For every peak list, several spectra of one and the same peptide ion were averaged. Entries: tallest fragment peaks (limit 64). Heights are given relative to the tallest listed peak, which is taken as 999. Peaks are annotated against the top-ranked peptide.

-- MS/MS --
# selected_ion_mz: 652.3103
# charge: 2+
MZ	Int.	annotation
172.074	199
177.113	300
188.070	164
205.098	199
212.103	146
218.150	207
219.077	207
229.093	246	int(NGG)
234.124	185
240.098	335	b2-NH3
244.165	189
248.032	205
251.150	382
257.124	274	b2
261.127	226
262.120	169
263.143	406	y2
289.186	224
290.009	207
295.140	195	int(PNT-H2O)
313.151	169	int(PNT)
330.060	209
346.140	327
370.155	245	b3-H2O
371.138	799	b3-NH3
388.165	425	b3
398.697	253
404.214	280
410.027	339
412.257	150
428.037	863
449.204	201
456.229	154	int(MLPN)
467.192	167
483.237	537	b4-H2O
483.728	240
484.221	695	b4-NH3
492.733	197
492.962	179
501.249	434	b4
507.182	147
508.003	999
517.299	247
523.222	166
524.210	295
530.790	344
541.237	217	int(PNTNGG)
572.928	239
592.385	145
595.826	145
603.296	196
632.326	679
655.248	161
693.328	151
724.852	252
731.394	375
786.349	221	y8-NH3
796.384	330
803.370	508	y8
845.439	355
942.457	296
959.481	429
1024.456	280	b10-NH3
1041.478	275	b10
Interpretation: QQMLPNTNGGML (confidence 0.90)
Chemical formula: C53H90N16O18S2; Matched intensity: 34%; Order taken from the database: P5-G10, M11-L12

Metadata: Species: Escherichia coli. Precursor fragmentation: HCD.